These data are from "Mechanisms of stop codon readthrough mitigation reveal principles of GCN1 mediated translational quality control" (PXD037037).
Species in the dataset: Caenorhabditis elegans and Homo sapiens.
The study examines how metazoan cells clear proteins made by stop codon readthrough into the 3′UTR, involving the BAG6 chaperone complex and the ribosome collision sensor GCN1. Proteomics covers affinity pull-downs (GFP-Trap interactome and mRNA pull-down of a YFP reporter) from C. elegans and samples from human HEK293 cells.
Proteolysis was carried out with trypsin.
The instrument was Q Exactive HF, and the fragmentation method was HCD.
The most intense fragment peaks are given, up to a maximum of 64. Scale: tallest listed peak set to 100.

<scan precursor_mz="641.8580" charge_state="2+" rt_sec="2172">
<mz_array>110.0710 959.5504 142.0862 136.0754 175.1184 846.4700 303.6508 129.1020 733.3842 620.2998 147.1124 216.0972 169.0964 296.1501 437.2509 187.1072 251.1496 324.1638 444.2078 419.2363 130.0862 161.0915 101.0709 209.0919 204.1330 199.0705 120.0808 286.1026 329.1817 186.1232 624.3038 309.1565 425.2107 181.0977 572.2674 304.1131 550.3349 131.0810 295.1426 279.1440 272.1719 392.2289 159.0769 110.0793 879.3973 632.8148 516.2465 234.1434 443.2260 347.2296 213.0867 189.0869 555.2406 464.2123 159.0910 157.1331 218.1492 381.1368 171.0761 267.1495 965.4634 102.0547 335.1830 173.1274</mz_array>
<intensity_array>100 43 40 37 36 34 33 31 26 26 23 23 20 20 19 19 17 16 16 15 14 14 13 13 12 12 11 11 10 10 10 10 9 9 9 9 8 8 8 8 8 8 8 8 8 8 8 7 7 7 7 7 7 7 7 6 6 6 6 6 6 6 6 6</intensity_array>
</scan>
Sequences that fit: {"K(+58.01)HLLIGVSSDR": "75%"}
Explained peaks: 175.12 y1, 464.21 y4, 620.30 y6, 733.38 y7, 846.47 y8, 959.55 y9, 324.16 b2, 437.25 b3, 550.33 b4, 419.24 b3-H2O, 110.07 imm H